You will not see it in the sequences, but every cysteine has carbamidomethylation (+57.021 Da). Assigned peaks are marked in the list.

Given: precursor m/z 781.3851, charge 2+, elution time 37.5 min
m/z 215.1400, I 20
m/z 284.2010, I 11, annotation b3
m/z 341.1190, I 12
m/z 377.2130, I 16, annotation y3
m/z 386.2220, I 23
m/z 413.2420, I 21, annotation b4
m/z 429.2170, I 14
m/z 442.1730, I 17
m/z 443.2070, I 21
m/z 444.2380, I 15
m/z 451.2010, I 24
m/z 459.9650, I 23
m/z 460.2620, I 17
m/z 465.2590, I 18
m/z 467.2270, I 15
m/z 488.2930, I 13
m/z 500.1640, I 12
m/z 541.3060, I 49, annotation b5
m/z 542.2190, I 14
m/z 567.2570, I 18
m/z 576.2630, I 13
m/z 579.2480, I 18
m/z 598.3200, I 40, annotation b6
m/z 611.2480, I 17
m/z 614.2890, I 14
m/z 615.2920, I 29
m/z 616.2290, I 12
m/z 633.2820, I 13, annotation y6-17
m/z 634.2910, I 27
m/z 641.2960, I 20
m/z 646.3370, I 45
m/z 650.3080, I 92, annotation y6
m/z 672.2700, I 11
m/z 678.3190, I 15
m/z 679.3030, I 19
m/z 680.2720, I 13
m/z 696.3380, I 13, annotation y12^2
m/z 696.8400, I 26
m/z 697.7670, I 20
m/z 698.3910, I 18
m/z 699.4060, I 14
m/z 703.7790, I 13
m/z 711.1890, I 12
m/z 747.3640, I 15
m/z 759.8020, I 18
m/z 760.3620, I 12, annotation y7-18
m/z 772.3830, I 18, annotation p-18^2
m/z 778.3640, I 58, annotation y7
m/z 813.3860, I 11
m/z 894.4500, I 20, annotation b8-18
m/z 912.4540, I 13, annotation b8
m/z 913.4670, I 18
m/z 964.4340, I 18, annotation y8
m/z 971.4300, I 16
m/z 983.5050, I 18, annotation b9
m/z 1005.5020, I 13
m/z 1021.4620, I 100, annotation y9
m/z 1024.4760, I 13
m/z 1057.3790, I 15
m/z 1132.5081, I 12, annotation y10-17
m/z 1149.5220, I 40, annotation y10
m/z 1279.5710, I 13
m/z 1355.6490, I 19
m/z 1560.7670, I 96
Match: GILEQGWQADSTTR
Estimated probability: 99%
PTMs: none | Molecular formula: C66H104N20O24 | Monoisotopic mass: 1560.7532 Da | Backbone bonds with an ion: 9 of 13 | Stretches of unproven order: G1-I2, D10-S11, T12-R14

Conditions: The proteins had been digested by trypsin. Data acquired on Q Exactive.